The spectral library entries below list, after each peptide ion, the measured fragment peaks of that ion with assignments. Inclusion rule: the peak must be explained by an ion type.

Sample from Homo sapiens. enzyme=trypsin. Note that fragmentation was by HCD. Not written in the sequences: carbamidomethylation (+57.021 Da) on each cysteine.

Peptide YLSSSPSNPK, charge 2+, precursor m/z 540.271
    m/z:129.10; int:358; id:y1-H2O
    m/z:130.09; int:62; id:y1-NH3
    m/z:136.08; int:999; id:immonium Y
    m/z:147.11; int:105; id:y1
    m/z:226.15; int:123; id:y2-H2O
    m/z:244.16; int:119; id:y2
    m/z:249.16; int:718; id:a2
    m/z:277.15; int:114; id:b2
    m/z:299.13; int:47; id:int PSN
    m/z:525.27; int:46; id:y5-NH3
    m/z:542.29; int:200; id:y5
    m/z:629.32; int:109; id:y6
    m/z:716.35; int:87; id:y7
    m/z:785.38; int:48; id:y8-H2O
    m/z:803.39; int:589; id:y8
    m/z:916.47; int:64; id:y9
Match probability: 99%